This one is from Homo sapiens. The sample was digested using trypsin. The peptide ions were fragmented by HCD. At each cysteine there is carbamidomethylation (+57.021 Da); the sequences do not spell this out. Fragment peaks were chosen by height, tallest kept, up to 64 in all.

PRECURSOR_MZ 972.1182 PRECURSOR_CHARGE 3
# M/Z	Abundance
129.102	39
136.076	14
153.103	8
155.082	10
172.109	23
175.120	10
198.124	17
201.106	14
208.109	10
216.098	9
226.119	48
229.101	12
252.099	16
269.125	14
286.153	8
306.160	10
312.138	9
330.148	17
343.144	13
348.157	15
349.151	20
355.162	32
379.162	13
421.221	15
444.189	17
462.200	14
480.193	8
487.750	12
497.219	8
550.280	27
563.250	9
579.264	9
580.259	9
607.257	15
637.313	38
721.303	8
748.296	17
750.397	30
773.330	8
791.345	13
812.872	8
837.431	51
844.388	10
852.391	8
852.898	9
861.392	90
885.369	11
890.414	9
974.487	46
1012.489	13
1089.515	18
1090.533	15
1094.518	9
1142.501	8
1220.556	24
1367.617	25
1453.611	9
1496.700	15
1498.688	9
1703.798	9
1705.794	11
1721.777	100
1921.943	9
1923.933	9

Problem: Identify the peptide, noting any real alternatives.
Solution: [+43.0058]-KNPMTNYTTVPQEFMDHSISPFMR
Estimated confidence: 99%
Other contenders: n/a

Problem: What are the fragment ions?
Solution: 136.076 is imm Y, 172.109 is b1, 175.120 is y1, 198.124 is int PQ-CO, 201.106 is int PM-CO, 216.098 is int TN, 226.119 is int PQ, 229.101 is int PM, 269.125 is b2-NH3, 286.153 is b2, 306.160 is y2, 312.138 is int PMT-H2O, 330.148 is int PMT, 343.144 is int NPM, 355.162 is int PQE, 379.162 is int TNY, 444.189 is int NPMT, 487.750 is y8++, 550.280 is y4, 607.257 is int PMTNY, 637.313 is y5, 748.296 is int PQEFMD, 750.397 is y6, 812.872 is y13++, 837.431 is y7, 852.391 is y14-H2O++, 852.898 is y14-H2O++ 13C, 861.392 is y14++, 974.487 is y8, 1089.515 is y9, 1220.556 is y10, 1367.617 is y11, 1721.777 is y14

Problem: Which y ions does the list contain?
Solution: y1, y2, y4, y5, y6, y7, y8, y9, y10, y11, y13 and y14.